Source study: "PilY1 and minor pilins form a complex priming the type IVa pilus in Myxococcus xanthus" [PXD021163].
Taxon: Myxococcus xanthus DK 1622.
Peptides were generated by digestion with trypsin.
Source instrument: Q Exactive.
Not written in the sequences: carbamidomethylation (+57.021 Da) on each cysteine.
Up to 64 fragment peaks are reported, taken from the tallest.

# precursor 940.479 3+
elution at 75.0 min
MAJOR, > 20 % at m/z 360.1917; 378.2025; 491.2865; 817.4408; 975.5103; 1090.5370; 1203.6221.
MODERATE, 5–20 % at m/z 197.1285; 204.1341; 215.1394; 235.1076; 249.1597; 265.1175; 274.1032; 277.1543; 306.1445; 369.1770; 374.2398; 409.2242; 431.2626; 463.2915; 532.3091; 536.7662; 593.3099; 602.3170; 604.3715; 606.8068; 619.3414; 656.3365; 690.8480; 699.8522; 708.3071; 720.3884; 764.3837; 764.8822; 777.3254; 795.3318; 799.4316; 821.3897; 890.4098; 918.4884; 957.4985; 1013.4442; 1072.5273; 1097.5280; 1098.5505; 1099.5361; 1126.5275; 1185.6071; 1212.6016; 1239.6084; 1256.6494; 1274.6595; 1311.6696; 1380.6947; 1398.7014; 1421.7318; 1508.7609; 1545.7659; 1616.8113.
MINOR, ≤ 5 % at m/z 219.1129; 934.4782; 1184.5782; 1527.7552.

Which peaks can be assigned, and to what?
y2 204.13, y4 374.24, y5 431.26, y6 532.31, y7 619.34, y8 720.39, y9 817.44, y9 2+ 409.22, y10 918.49, y11 975.51, y12 1090.54, y13 1203.62, y13 2+ 602.32, y14 1274.66, y15 1421.73, y16 1508.76, b2 215.14, b3 378.20, b4 491.29, b5 604.37, b9 1098.55, b10 1212.60, b10 2+ 606.81, b11 1311.67, b11 2+ 656.34, b12 1398.70, b12 2+ 699.85, b13 1545.77, b14 1616.81, y9-H2O 799.43, y11-H2O 957.50, y12-H2O 1072.53, y12-H2O 2+ 536.77, y13-H2O 1185.61, y13-H2O 2+ 593.31, y14-H2O 1256.65, y22-H2O 2+ 1099.54, b2-H2O 197.13, b3-H2O 360.19, b12-H2O 1380.69, b12-H2O 2+ 690.85, b13-H2O 1527.76, b13-H2O 2+ 764.38, b13-NH3 2+ 764.88, a4 463.29, p-H2O 3+ 934.48, internal-FA 219.11, internal-SF 235.11, internal-YL-CO 249.16, internal-TY 265.12, internal-N(+0.98)GT 274.10, internal-YL 277.15, internal-SFA 306.14

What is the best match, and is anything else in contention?
1. LTYLINQDHNVSFALN(+0.98)GTPTSTGGLGK, near certain, 99%